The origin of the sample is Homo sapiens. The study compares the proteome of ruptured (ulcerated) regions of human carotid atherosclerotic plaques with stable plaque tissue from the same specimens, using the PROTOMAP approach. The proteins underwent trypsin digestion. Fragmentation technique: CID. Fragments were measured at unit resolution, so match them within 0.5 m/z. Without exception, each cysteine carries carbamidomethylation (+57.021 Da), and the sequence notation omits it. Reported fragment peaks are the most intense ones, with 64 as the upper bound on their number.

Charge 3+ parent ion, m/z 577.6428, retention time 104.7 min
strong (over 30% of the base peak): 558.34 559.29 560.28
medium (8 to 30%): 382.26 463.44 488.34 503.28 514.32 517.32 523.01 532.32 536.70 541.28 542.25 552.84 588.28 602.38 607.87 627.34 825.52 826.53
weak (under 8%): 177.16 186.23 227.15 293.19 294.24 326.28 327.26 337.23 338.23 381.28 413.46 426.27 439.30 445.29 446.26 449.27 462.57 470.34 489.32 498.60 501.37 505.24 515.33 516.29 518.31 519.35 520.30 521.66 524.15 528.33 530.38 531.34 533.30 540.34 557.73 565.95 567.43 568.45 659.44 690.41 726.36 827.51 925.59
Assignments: {"517.32": "y5", "588.28": "y6", "439.30": "y9++", "503.28": "y10++", "552.84": "y11++", "602.38": "y12++", "528.33": "b5", "627.34": "b6", "726.36": "b7", "536.70": "b10++", "607.87": "b12++", "518.31": "y5 isotope"}
Best hit: TAIEIVVQM[Oxidation]AAAN[Deamidated]GIGR
Estimated probability: 85%
Not ruled out: none
Monoisotopic mass: 1729.9033 Da
Intensity explained: 20%
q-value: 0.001
Protein match: Phosphoglucomutase-like protein 5 (PGM5, Q15124)
Residues: 74-90
Precursor neutral mass: 1729.907 Da
Stretches of unproven order: T1-I5, M9-A10, N13-R17